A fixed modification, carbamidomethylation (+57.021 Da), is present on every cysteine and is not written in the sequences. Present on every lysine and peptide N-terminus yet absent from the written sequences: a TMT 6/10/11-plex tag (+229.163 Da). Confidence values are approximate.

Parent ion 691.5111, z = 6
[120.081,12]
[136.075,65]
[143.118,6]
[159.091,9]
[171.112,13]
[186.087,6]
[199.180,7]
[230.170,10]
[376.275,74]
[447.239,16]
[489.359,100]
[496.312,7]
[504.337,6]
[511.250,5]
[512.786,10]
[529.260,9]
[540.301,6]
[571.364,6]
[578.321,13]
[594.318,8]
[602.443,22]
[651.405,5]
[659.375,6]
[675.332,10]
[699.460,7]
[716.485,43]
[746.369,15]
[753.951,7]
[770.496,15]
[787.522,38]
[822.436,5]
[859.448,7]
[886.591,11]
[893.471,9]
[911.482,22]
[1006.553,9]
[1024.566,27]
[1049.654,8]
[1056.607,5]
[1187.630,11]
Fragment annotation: {"immonium F": 120.08, "immonium Y": 136.08, "immonium W": 159.09, "cleaved tag": 230.17, "y1": 376.28, "y2-NH3": 496.31, "b3-NH3": 529.26, "y7++": 540.30, "b4": 675.33, "b5": 746.37, "b6": 859.45}
Top candidate: GQMEAIPCVVGDEEVWTSDIQYQLSPFNHAHK
ID confidence: low
Observed mass: 4143.023 Da

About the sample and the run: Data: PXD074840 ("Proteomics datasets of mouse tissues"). The sample originates from Mus musculus. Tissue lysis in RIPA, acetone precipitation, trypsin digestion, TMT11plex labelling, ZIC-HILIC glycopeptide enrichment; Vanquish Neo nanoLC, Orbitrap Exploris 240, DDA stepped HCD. The proteins underwent trypsin digestion. Note that the data were acquired on Orbitrap Exploris 240 with HCD fragmentation.